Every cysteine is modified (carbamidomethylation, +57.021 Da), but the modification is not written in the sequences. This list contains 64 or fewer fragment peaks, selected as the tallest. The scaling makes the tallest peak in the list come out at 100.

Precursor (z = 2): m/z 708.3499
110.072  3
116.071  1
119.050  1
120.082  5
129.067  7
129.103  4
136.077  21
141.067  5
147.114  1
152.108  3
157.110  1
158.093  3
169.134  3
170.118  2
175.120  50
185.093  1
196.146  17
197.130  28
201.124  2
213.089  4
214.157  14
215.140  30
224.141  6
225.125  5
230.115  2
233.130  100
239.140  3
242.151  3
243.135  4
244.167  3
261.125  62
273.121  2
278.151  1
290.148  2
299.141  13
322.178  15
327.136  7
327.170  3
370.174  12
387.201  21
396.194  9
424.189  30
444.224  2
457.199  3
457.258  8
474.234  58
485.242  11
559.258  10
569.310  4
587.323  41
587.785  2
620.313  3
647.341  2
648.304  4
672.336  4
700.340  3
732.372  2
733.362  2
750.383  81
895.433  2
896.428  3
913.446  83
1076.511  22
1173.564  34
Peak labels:
- 136.077: imm Y
- 157.110: y1-H2O
- 158.093: y1-NH3
- 175.120: y1
- 185.093: int SP
- 201.124: int LS
- 213.089: int PD
- 215.140: a2
- 225.125: b2-H2O
- 233.130: int PY-CO
- 243.135: b2
- 261.125: int PY
- 273.121: y2-NH3
- 290.148: y2
- 299.141: int YY-CO
- 322.178: b3-H2O
- 327.136: int YY
- 370.174: y3-NH3
- 387.201: y3
- 424.189: int PYY
- 474.234: y4
- 485.242: b4-H2O
- 569.310: y5-H2O
- 587.323: y5
- 648.304: b5-H2O
- 700.340: int PYYYL
- 732.372: y6-H2O
- 733.362: y6-NH3
- 750.383: y6
- 895.433: y7-H2O
- 896.428: y7-NH3
- 913.446: y7
- 1076.511: y8
- 1173.564: y9
ID: Q[Deamidated]LPYYYLSPDR - near certain, 98%
Modifications: deamidation on Q1 | Monoisotopic mass: 1414.6769 Da | Mass error: +5.9 ppm | Matched intensity: 82% | Protein match: Polyunsaturated fatty acid 5-lipoxygenase (ALOX5, P09917) | Position in protein: 657-667 | Order not shown by the fragments: Q1-L2

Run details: The biological source of the sample is Homo sapiens. Enzymatic digestion was performed using trypsin. The fragments were produced by HCD.